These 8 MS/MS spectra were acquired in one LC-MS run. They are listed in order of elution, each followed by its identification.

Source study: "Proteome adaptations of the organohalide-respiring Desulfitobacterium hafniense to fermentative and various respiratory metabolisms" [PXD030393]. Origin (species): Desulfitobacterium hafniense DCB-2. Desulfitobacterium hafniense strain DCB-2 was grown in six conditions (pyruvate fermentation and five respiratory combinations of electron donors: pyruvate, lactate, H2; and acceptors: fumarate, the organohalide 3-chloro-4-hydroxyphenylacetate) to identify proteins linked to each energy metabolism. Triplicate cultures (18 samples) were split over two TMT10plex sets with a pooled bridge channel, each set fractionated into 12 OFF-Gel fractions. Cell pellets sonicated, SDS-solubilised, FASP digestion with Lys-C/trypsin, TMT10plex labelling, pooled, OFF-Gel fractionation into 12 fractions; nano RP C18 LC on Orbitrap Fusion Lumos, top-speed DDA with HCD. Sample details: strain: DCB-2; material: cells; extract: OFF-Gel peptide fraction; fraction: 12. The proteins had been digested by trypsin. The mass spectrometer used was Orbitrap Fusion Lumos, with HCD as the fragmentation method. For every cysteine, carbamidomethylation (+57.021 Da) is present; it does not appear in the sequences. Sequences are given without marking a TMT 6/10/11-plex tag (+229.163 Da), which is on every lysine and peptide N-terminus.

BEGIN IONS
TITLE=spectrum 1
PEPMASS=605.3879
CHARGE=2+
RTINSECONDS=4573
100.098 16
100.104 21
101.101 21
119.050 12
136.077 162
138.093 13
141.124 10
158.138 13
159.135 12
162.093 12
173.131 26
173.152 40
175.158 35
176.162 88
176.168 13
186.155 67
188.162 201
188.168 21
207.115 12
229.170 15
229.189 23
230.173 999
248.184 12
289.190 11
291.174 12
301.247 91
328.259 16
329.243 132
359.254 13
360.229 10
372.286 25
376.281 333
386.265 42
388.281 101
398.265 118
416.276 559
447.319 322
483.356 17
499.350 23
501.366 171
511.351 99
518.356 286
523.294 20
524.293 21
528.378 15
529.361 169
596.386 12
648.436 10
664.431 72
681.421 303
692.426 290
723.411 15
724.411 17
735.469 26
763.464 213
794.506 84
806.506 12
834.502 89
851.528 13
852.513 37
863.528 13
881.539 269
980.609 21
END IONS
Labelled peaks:
136.077 → Imm-Y
230.173 → intact tag
301.247 → a1
329.243 → b1
359.254 → y1-NH3
376.281 → y1
388.281 → a2
398.265 → b2-H2O
416.276 → b2
447.319 → y2
501.366 → a3
511.351 → b3-H2O
518.356 → y3
529.361 → b3
596.386 → precursor-H2O²⁺
664.431 → a4
681.421 → y4
692.426 → b4
735.469 → a5
763.464 → b5
794.506 → y5
806.506 → a6
834.502 → b6
863.528 → y6-H2O
881.539 → y6
Best candidate: VSIYAAK (confidence 99%)
Monoisotopic mass: 1208.7535 Da | Mass error: +6.4 ppm | Bond coverage: 6 of 6 | Source protein: Small ribosomal subunit protein uS3 (rpsC, B8G1X2)

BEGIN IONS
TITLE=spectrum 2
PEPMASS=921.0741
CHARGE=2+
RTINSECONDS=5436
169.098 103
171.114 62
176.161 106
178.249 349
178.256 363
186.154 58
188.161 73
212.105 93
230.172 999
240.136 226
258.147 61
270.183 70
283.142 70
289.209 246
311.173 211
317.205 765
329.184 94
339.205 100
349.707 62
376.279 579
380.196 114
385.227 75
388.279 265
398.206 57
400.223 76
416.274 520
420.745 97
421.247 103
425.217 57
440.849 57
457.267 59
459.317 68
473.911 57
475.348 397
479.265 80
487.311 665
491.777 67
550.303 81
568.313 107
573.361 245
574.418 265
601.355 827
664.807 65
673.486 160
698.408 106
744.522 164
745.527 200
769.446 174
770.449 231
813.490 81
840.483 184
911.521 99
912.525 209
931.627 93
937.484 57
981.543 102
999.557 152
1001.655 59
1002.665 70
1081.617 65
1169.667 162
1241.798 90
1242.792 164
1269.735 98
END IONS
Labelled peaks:
169.098 → int PA
171.114 → int VA
212.105 → int NP
230.172 → intact tag
240.136 → int PAA
258.147 → int ASV
270.183 → int VAV
283.142 → int ANP
289.209 → a1
311.173 → int PAAA
317.205 → b1
329.184 → int AASV
376.279 → y1
388.279 → a2
398.206 → int PAAAS
416.274 → b2
459.317 → a3
475.348 → y2
487.311 → b3
573.361 → a4
574.418 → y3
601.355 → b4
673.486 → y4
698.408 → b5
744.522 → y5
769.446 → b6
840.483 → b7
911.521 → b8
1001.655 → y8
1002.665 → y8 13C
Best candidate: SVANPAAASVAVVVK (confidence 99%)
Monoisotopic mass: 1840.1188 Da | Mass error: +8.1 ppm | Bond coverage: 13 of 14 | Source protein: Putative cell wall binding repeat 2-containing protein (Dhaf_4483, B8FWI6)

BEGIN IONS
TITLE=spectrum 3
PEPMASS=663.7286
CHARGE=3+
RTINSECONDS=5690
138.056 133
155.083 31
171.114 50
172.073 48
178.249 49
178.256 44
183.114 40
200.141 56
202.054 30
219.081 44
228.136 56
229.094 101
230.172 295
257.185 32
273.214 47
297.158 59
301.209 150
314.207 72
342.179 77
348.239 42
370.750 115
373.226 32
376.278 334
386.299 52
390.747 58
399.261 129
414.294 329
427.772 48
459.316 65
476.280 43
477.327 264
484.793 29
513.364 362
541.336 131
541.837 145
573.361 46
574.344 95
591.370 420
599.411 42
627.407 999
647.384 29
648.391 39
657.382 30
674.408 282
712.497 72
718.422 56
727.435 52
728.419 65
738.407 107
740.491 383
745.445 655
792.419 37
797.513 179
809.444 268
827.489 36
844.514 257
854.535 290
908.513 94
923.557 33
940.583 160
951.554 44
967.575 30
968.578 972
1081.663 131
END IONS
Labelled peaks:
171.114 → int LG
172.073 → int GN
200.141 → int NL-CO
219.081 → int AM(ox)
228.136 → int NL
229.094 → int GGN
230.172 → intact tag
273.214 → a1
301.209 → b1
342.179 → int NLGG
376.278 → y1
386.299 → a2
414.294 → b2
459.316 → y2-H2O
477.327 → y2
513.364 → b3
573.361 → y3-H2O
574.344 → y3-NH3
591.370 → y3
599.411 → a4
627.407 → b4
674.408 → y4-CH4SO
712.497 → a5
738.407 → y4
740.491 → b5
745.445 → y5-CH4SO
792.419 → y5-NH3
797.513 → b6
809.444 → y5
844.514 → y6-CH4SO
854.535 → b7
908.513 → y6
940.583 → a8
951.554 → b8-NH3
968.578 → b8
1081.663 → b9
Best candidate: AIVNLGGNIVAM(ox)NTK (confidence 99%)
Monoisotopic mass: 1988.1494 Da | Mass error: +7.3 ppm | Bond coverage: 14 of 14 | Source protein: FAD:protein FMN transferase (Dhaf_1504, B8FP31)

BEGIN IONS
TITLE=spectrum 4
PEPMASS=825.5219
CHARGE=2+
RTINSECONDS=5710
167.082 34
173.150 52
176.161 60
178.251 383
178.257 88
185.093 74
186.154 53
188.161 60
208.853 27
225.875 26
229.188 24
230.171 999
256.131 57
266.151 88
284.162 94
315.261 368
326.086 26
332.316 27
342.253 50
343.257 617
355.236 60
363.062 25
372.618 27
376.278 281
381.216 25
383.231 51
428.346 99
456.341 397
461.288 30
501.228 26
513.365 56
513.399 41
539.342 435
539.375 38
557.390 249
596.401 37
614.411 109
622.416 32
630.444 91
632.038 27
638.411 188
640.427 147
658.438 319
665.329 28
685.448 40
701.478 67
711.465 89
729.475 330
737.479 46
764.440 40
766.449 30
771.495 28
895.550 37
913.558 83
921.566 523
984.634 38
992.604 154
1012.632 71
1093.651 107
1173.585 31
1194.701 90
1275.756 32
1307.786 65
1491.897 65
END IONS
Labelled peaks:
167.082 → int PS-H2O
185.093 → int PS
230.171 → intact tag
256.131 → int APS
266.151 → int PSV-H2O
284.162 → int PSV
315.261 → a1
343.257 → b1
376.278 → y1
383.231 → int PSVV
428.346 → a2
456.341 → b2
461.288 → y6²⁺
539.342 → y2
539.375 → b3-H2O
557.390 → b3
630.444 → a4
638.411 → y3
640.427 → b4-H2O
658.438 → b4
701.478 → a5
711.465 → b5-H2O
729.475 → b5
737.479 → y4
895.550 → b7-H2O
913.558 → b7
921.566 → y6
984.634 → a8
992.604 → y7
1012.632 → b8
1093.651 → y8
1194.701 → y9
1307.786 → y10
Best candidate: LITTAPSVVYK (confidence 99%)
Monoisotopic mass: 1649.0169 Da | Mass error: +7.5 ppm | Bond coverage: 9 of 10 | Source protein: Elongation factor 4 (lepA, B8FUP2)

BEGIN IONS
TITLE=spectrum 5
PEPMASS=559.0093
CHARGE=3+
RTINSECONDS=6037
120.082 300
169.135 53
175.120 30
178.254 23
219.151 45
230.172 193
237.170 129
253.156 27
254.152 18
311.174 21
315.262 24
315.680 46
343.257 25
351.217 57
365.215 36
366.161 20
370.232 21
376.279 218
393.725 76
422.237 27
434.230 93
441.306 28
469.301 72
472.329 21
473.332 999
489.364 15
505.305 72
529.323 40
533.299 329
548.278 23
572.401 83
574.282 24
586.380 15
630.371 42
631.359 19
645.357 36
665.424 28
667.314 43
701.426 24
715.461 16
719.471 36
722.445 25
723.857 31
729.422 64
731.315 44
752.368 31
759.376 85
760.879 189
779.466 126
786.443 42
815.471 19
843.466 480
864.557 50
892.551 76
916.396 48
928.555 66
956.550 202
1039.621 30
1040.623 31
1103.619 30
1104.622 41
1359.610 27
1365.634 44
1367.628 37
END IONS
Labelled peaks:
120.082 → Imm-F
230.172 → intact tag
237.170 → y2²⁺
254.152 → int PVG
311.174 → int PVGG
370.232 → b2-CH4SO
376.279 → y1
434.230 → b2
469.301 → b3-CH4SO
473.332 → y2
505.305 → a3
533.299 → b3
572.401 → y3
665.424 → b5-CH4SO
701.426 → a5
719.471 → y4
722.445 → b6-CH4SO
729.422 → b5
779.466 → b7-CH4SO
786.443 → b6
815.471 → a7
843.466 → b7
892.551 → b8-CH4SO
928.555 → a8
956.550 → b8
1039.621 → b9-CH4SO
1040.623 → b9-CH4SO 13C
1103.619 → b9
1104.622 → b9 13C
Best candidate: GM(ox)VPVGGLFVPK (confidence 99%)
Monoisotopic mass: 1673.9944 Da | Mass error: +6.9 ppm | Bond coverage: 9 of 11 | Source protein: Threonine synthase (Dhaf_3053, B8G015)

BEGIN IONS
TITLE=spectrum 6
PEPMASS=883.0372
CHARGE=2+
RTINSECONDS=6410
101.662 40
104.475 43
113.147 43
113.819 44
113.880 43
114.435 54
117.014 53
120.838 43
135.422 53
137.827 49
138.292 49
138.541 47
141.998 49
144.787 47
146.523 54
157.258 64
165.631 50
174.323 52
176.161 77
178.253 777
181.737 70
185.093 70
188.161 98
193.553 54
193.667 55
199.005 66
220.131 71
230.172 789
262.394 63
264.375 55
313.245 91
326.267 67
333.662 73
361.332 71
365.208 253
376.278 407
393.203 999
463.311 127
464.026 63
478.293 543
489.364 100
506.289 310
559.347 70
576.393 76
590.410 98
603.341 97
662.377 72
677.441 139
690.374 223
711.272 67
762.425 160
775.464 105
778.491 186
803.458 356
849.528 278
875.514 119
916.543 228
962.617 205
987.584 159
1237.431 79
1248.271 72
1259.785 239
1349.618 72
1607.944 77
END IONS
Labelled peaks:
185.093 → int PS
230.172 → intact tag
365.208 → a1
376.278 → y1
393.203 → b1
478.293 → a2
489.364 → y2
506.289 → b2
590.410 → y3
603.341 → b3
662.377 → a4
677.441 → y4
690.374 → b4
775.464 → a5
778.491 → y5
803.458 → b5
849.528 → y6
916.543 → b6
962.617 → y7
987.584 → b7
1259.785 → y10
Best candidate: M(diox)IPSLLATSTLK (confidence 90%)
Monoisotopic mass: 1764.0473 Da | Mass error: +7.1 ppm | Bond coverage: 11 of 11 | Source protein: 3-isopropylmalate dehydrogenase (leuB, Q24XT2)

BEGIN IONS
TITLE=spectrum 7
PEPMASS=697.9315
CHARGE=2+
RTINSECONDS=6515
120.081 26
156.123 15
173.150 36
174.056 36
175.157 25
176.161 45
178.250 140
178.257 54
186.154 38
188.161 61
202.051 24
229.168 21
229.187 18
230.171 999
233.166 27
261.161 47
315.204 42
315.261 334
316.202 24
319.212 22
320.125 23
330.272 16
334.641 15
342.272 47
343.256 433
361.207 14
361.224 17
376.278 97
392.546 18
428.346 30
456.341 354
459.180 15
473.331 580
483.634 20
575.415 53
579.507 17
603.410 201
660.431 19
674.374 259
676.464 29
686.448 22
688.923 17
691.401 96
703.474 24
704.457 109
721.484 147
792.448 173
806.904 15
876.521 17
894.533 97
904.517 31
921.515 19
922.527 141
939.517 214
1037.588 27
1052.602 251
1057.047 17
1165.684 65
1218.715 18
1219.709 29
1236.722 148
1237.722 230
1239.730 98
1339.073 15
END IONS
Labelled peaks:
120.081 → Imm-F
230.171 → intact tag
233.166 → int LF-CO
261.161 → int LF
315.261 → a1
320.125 → int TW(diox)
343.256 → b1
376.278 → y1
428.346 → a2
456.341 → b2
473.331 → y2
575.415 → a3
603.410 → b3
674.374 → y3-NH3
676.464 → a4
686.448 → b4-H2O
688.923 → precursor-H2O²⁺
691.401 → y3
704.457 → b4
792.448 → y4
894.533 → a5
904.517 → b5-H2O
921.515 → y5-H2O
922.527 → b5
939.517 → y5
1052.602 → y6
Best candidate: ILFTW(diox)PK (confidence 90%)
Monoisotopic mass: 1393.8375 Da | Mass error: +7.8 ppm | Bond coverage: 6 of 6 | Source protein: Methyltransferase type 12 (Dhaf_4464, B8FVR5)

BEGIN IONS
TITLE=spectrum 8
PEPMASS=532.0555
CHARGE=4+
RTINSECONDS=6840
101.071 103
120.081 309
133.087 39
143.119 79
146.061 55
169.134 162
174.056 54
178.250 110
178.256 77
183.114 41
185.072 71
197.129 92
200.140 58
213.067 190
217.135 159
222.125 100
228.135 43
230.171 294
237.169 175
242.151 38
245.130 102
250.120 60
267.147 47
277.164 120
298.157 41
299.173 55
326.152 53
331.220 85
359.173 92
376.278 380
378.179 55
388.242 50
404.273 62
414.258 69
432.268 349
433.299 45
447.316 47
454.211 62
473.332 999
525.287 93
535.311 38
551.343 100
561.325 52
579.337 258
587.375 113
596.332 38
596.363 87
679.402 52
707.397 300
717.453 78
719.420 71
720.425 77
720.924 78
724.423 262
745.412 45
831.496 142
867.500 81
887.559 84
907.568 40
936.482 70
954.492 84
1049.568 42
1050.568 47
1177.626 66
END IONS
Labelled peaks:
101.071 → Imm-Q
120.081 → Imm-F
169.134 → int VP-CO
197.129 → int VP
200.140 → int QV-CO
217.135 → int PF-CO
228.135 → int QV
230.171 → intact tag
237.169 → y2²⁺
242.151 → int IQ
245.130 → int PF
299.173 → int GIQ
331.220 → b1
359.173 → int PFN
376.278 → y1
404.273 → a2
414.258 → b2-H2O
432.268 → b2
473.332 → y2
551.343 → a3
561.325 → b3-H2O
579.337 → b3
587.375 → y3
679.402 → a4
707.397 → b4
831.496 → y5
936.482 → b6-H2O
954.492 → b6
1049.568 → b7-H2O
1050.568 → b7-H2O 13C
1177.626 → b8-H2O
Best candidate: TTFQW(kyn)GIQVPFNPK (confidence 90%)
Monoisotopic mass: 2124.1774 Da | Mass error: +7.3 ppm | Bond coverage: 9 of 13 | Source protein: Methionine--tRNA ligase (metG, B8FY31)